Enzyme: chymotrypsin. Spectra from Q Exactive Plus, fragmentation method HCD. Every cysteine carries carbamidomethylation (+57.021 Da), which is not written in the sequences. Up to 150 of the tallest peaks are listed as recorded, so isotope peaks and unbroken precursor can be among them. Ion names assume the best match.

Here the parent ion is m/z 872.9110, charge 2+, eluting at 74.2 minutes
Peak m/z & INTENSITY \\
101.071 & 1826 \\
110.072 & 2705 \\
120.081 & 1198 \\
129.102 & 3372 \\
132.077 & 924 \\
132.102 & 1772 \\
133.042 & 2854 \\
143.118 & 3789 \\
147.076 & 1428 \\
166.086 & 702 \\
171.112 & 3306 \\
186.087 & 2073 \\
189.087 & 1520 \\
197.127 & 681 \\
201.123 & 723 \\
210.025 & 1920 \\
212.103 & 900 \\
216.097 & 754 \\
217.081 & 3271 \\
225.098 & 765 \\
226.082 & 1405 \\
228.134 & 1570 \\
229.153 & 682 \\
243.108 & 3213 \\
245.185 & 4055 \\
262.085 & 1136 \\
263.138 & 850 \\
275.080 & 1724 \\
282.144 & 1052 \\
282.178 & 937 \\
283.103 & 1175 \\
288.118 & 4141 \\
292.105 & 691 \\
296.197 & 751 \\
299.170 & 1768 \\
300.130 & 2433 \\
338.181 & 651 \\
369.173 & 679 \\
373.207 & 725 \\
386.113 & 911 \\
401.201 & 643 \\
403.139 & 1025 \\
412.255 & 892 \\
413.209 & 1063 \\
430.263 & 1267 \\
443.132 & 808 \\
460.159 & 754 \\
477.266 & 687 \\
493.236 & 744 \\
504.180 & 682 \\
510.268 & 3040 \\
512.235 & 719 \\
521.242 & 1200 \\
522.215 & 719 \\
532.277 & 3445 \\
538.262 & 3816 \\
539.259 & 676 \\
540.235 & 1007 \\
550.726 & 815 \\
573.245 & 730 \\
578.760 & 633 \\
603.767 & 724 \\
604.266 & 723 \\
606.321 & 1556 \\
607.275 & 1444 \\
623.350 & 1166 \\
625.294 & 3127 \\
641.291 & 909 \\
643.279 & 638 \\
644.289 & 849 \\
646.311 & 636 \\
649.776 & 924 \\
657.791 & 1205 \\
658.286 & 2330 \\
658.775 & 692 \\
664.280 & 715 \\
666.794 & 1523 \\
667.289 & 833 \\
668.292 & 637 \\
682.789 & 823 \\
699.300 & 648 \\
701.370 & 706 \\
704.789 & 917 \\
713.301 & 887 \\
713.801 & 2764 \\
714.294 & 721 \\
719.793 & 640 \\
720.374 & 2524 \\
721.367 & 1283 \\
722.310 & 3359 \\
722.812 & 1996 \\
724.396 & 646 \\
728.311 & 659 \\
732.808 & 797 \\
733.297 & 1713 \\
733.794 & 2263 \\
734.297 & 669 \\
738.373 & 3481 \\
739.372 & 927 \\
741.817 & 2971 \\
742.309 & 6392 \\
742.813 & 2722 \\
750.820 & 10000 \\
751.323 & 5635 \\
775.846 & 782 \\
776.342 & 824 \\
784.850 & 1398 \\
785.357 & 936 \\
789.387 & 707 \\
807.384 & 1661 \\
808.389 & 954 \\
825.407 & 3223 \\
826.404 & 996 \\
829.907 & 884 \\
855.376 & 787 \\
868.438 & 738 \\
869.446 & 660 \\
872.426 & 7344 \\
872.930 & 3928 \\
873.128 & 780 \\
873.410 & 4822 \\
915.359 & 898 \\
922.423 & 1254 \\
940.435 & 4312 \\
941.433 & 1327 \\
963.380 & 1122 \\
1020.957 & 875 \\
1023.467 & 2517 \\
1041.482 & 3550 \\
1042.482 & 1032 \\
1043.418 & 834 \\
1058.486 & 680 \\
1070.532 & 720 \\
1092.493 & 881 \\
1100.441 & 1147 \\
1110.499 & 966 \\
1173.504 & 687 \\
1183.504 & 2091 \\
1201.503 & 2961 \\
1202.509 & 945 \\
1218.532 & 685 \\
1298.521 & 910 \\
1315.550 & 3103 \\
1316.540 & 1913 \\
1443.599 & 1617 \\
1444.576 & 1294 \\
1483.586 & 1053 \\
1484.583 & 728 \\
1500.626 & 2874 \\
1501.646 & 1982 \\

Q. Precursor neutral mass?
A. 1743.807 Da, where the mass equals 2 times (m/z − 1.00728).

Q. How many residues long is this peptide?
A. It contains 16 residues.

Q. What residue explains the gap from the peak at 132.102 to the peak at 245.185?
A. Gap 113.083: leucine or isoleucine (L/I), residue mass 113.084.

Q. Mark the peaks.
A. imm(Q) (101.071) | imm(H) (110.072) | y1 (132.102) | imm(C(cam)) (133.042) | internal GL-CO (143.118) | internal GL (171.112) | internal QG (186.087) | a2 (189.087) | internal SL (201.123) | b2 (217.081) | internal HS (225.098) | internal NQ (243.108) | y2 (245.185) | internal TC (262.085) | internal CN (275.080) | b3 (288.118) | internal QGL (299.170) | internal NQG (300.130) | internal IHS (338.181) | a4 (373.207) | b4 (401.201) | internal CNQ (403.139) | y4-H2O (412.255) | b8++ (413.209) | y4 (430.263) | internal CNQG (460.159) | a5 (510.268) | b10-H2O++ (512.235) | b10++ (521.242) | b5 (538.262) | b6-H2O (607.275) | b6 (625.294) | b12-NH3++ (649.776) | b12++ (658.286) | b13-H2O++ (713.301) | b13-NH3++ (713.801) | b7-H2O (720.374) | b13++ (722.310) | b13++ M+1 (722.812) | b7 (738.373) | b7 M+1 (739.372) | b14-H2O++ (741.817) | b14-NH3++ (742.309) | b14-NH3++ M+1 (742.813) | b14++ (750.820) | b14++ M+1 (751.323) | b8-H2O (807.384) | b8-H2O M+1 (808.389) | b8 (825.407) | b8 M+1 (826.404) | b9-H2O (922.423) | b9 (940.435) | b9 M+1 (941.433) | b10-H2O (1023.467) | b10 (1041.482) | b10 M+1 (1042.482) | b11-H2O (1183.504) | b11 (1201.503) | b11 M+1 (1202.509) | b12-NH3 (1298.521) | b12 (1315.550) | b13 (1443.599) | b14-NH3 (1483.586) | b14-NH3 M+1 (1484.583) | b14 (1500.626)

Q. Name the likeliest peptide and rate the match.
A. SEAIHSLSDTCNQGLL
Chance of being right: 99%